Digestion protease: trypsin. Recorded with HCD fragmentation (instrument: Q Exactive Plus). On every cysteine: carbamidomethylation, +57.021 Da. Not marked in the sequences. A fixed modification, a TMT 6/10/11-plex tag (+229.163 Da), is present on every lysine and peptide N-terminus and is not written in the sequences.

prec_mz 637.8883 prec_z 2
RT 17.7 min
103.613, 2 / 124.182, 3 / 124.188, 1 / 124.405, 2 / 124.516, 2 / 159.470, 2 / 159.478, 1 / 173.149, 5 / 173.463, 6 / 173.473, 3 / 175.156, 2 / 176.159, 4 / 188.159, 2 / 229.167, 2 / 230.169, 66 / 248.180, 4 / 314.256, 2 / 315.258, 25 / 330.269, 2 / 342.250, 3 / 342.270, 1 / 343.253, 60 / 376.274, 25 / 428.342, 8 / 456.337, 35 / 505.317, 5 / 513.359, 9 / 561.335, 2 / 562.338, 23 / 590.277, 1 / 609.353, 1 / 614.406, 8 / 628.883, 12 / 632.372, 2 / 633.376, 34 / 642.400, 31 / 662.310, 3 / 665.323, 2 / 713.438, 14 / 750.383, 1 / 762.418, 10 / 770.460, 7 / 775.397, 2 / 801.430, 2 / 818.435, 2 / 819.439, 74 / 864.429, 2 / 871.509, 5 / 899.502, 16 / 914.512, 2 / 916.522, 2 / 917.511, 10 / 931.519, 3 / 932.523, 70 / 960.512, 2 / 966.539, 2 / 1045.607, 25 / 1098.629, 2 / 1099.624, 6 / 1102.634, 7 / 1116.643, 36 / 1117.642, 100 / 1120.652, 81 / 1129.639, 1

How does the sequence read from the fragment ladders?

The uncharged mass of the precursor at m/z 637.8883 (2+) is 1273.762 Da.

y-ion series, C-terminus onward, starting at 19.018 (water plus a proton):
y1 376.274: +357.256 = K(+229.16)
y2 505.317: +129.043 = E
y3 562.338: +57.021 = G
y4 633.376: +71.038 = A
y5 762.418: +129.042 = E
y6 819.439: +57.021 = G
y7 932.523: +113.084 = L/I
Whole peptide (MH+) minus the last y ion: 342.25 = L/I with the terminal +229.16

Series: b; read from: N-terminus; start: a proton (1.007):
b1 343.253: +342.246 = L/I with the terminal +229.16
b2 456.337: +113.084 = L/I
b3 513.359: +57.022 = G
b4 642.400: +129.041 = E
b5 713.438: +71.038 = A
b6 770.460: +57.022 = G
b7 899.502: +129.042 = E
What remains between the final b ion and the whole peptide (MH+, less water)? 357.26 = K(+229.16)

The peptide LIGEAGEK is the match, with a theoretical mass of 1273.765 Da. The ladders do not distinguish L from I.

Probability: 0.99
Ions assigned: 230.169 (whole tag); 315.258 (a1); 343.253 (b1); 376.274 (y1); 428.342 (a2); 456.337 (b2); 505.317 (y2); 513.359 (b3); 562.338 (y3); 614.406 (a4); 628.883 (precursor-H2O(2+)); 633.376 (y4); 642.400 (b4); 713.438 (b5); 762.418 (y5); 770.460 (b6); 801.430 (y6-H2O); 819.439 (y6); 871.509 (a7); 899.502 (b7); 914.512 (y7-H2O); 932.523 (y7)